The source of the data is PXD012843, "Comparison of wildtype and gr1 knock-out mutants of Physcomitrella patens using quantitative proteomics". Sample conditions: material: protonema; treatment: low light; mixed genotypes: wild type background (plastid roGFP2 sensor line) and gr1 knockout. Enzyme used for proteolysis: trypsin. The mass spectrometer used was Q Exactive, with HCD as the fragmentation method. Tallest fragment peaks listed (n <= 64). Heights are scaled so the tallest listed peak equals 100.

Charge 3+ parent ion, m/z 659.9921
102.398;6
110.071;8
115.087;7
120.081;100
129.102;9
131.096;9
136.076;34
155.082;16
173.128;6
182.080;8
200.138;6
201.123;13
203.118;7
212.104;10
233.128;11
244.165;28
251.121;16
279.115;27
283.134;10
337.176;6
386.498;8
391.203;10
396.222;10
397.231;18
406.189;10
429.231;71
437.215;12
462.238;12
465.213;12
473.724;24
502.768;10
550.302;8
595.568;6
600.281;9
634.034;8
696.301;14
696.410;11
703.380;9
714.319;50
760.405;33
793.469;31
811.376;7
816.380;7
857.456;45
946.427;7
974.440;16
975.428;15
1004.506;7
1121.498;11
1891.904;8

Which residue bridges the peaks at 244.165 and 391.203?
Observed 147.038, residue mass 147.035, matched to methionine (M) with oxidation.

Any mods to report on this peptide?
Affirmative: oxidation on M16.

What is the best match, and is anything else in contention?
EGLHYNPYFPGGAIAM[Oxidation]PK
Assignment confidence: 0.99

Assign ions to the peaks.
110.071 → imm. H
120.081 → imm. F
129.102 → y1-H2O
136.076 → imm. Y
155.082 → PG internal
212.104 → NP internal
244.165 → y2
391.203 → y3
396.222 → PGGAI internal
397.231 → y9-CH4SO²⁺
406.189 → b7²⁺
429.231 → y9²⁺
437.215 → b4
462.238 → y4
465.213 → YFPG internal
502.768 → y10²⁺
600.281 → b5
696.301 → b6-H2O
696.410 → y8-CH4SO
703.380 → y7
714.319 → b6
760.405 → y8
811.376 → b7
857.456 → y9
974.440 → b8
1121.498 → b9

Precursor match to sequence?
Against the calculated m/z of 659.9891, the error is +4.5 ppm.

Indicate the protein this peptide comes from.
Cytochrome c domain-containing protein (LOC112285102, A0A2K1KBX7), residues 226 to 243; it is shared, with other genes numbering 2.

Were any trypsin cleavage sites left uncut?
The peptide contains none.